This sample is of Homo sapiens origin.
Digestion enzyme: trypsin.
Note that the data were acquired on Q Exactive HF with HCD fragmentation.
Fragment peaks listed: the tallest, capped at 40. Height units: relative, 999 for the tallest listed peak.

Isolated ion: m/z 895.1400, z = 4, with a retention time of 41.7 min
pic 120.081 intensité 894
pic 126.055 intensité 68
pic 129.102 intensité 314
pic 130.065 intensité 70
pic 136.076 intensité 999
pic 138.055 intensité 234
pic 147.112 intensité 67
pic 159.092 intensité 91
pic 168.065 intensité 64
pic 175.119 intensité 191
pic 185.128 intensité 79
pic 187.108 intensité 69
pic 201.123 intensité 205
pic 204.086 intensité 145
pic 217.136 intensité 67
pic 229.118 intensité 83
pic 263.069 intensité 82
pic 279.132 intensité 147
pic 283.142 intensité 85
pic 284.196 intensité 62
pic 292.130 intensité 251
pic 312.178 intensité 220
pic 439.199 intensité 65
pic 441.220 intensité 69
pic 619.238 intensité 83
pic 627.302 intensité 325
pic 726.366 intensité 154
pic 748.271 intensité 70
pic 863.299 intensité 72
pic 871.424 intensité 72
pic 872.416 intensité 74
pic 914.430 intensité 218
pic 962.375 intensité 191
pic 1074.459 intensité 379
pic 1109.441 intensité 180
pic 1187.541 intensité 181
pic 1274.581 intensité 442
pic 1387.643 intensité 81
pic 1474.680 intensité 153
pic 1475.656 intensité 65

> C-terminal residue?
Arginine, symbol R.

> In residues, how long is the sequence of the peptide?
The peptide is 29 residues long.

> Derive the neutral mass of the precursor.
The value is 3576.531 Da, the product of (m/z − 1.00728) and 4.

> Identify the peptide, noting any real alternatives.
{"DM(+15.99)ENLEDVFYQMIDESQSLSLC(+57.02)GMVWEHR": "very strong"}

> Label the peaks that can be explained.
immonium Y at 136.076, immonium F at 120.081, y10 at 1274.581, y8 at 1074.459, y4 at 627.302, internal YQ at 292.130, y2 at 312.178, y7 at 914.430, internal SL at 201.123, y1 at 175.119, b8 at 962.375, y9 at 1187.541, b9 at 1109.441, y5 at 726.366, y12 at 1474.680, immonium W at 159.092, internal ID at 229.118, b5 at 619.238, b2 at 263.069, y11 at 1387.643, b7 at 863.299, y3 at 441.220, internal FYQ at 439.199